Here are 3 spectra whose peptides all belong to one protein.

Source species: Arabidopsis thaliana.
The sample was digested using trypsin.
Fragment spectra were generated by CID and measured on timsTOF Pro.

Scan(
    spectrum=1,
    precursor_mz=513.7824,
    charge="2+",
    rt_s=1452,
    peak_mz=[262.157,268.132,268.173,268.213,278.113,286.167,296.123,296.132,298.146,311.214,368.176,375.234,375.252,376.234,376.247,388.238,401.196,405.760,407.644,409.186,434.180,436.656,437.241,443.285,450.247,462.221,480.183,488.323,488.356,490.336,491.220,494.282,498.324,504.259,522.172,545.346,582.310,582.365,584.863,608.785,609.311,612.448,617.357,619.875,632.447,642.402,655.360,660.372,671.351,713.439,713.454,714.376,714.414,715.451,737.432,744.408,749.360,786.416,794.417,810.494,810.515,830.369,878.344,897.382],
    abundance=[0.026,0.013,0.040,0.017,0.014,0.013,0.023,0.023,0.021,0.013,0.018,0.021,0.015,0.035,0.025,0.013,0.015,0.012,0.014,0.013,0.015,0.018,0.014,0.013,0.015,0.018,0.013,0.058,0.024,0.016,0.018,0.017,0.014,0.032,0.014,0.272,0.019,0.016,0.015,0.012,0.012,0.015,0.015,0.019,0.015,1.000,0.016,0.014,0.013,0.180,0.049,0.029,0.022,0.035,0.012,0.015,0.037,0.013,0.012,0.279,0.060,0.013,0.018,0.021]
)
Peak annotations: 262.16 y2, 375.23 y3, 488.32 y4, 545.35 y5, 642.40 y6, 713.44 y7, 810.49 y8, 296.12 b3-H2O
Assignment: ESPAPGIISR
P(correct): 99%

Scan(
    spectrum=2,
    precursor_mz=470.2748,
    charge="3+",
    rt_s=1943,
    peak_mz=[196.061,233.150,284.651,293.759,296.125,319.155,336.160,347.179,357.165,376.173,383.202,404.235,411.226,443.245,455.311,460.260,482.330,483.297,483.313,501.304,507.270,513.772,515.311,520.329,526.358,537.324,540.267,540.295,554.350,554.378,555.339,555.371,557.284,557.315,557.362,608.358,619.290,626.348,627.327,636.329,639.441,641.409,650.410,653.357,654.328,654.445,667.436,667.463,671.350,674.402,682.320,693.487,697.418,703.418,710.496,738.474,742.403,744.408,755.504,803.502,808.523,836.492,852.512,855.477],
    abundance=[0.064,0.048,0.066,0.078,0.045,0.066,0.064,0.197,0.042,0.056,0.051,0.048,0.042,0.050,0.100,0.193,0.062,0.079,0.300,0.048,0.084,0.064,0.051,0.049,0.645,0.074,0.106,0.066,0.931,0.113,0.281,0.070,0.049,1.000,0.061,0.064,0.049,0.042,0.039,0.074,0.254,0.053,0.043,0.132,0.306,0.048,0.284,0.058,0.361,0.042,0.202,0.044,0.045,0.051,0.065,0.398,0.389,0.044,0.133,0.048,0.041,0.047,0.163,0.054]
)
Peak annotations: 347.18 y3, 460.26 y4, 557.32 y5, 671.35 y6, 742.40 y7, 855.48 y8, 483.31 b4, 554.35 b5, 667.44 b6, 738.47 b7, 852.51 b8, 653.36 y6-H2O, 654.33 y6-NH3, 233.15 b4-H2O^2+, 537.32 b5-NH3, 650.41 b6-NH3, 455.31 a4, 639.44 a6
Assignment: RVINALANPIDGR
P(correct): 99%

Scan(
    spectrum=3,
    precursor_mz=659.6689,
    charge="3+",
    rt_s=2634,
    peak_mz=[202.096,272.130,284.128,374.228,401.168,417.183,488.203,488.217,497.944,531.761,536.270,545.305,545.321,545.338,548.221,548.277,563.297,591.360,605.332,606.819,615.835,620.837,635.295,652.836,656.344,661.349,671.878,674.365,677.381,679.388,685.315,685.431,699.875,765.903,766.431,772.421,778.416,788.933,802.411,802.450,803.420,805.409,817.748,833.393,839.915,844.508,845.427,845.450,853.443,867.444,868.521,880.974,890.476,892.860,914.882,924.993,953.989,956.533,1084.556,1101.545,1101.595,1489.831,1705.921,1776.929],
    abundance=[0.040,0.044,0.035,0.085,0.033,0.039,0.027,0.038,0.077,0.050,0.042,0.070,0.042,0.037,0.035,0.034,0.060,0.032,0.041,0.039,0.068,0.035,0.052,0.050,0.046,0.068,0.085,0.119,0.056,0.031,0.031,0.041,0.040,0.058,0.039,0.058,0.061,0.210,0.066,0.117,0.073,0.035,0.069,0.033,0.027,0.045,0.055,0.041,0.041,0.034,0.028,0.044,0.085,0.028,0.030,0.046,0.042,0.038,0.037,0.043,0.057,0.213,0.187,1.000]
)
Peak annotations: 545.31 y4, 802.41 y6, 1101.55 y9, 671.88 y11^2+, 1489.83 y12, 788.93 y13^2+, 853.44 y14^2+, 1776.93 y15, 272.13 b3, 401.17 b4, 488.20 b5, 531.76 b10^2+, 656.34 y5-H2O, 606.82 y10-NH3^2+
Assignment: AEAESFLKEGIQEQLER
P(correct): 99%

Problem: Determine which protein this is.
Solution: ATP synthase subunit alpha, chloroplastic (atpA, P56757).

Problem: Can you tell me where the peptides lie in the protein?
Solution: RVINALANPIDGR (107-119), ESPAPGIISR (131-140), AEAESFLKEGIQEQLER (484-500).

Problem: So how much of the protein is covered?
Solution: Residue count: 40 covered of 507 total (8%).